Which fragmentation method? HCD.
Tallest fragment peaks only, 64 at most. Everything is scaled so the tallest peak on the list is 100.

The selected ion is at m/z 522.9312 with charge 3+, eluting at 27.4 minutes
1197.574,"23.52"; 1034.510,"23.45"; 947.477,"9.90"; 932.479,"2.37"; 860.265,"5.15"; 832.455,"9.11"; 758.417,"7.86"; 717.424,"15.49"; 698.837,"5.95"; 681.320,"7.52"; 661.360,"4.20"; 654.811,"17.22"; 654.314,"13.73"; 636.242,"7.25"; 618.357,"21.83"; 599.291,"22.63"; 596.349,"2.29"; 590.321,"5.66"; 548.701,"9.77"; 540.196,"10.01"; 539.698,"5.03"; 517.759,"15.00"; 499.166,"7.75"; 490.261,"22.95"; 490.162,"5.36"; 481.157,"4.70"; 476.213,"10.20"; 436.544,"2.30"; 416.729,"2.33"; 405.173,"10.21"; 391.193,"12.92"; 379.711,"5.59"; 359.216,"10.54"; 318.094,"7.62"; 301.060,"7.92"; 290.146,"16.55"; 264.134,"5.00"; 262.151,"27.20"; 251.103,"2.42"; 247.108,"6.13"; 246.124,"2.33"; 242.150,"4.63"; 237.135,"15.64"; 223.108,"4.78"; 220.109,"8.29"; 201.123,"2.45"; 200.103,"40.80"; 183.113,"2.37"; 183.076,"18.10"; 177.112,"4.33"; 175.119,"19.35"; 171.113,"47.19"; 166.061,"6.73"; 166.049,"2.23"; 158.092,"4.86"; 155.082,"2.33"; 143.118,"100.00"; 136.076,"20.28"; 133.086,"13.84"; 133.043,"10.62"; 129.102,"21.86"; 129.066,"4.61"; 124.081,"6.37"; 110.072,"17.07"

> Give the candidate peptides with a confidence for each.
AVAQYSDDVKVESR - secure

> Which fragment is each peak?
143.118,a2
171.113,b2
200.103,internal AQ
262.151,y2
1197.574,y10
1034.510,y9
490.261,y4
599.291,y10++
618.357,y5
136.076,Imm-Y
175.119,y1
654.811,y11-NH3++
717.424,y6
517.759,y9++
654.314,y11-H2O++
391.193,y3
359.216,y6++
947.477,y8
832.455,y7
318.094,internal SDD
698.837,y12++
158.092,y1-NH3
223.108,internal YS-CO
481.157,internal YSDD
242.150,b3
251.103,internal YS
416.729,y7++

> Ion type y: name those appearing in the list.
y1, y2, y3, y4, y5, y6, y7, y8, y9, y10 and y12.

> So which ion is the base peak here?
Peak at m/z 143.118, assigned a2: the first 2 residues (AV), charge 1+, minus CO.

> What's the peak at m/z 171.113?
What appears at m/z 171.113 is b2, namely the first 2 residues (AV), charge 1+.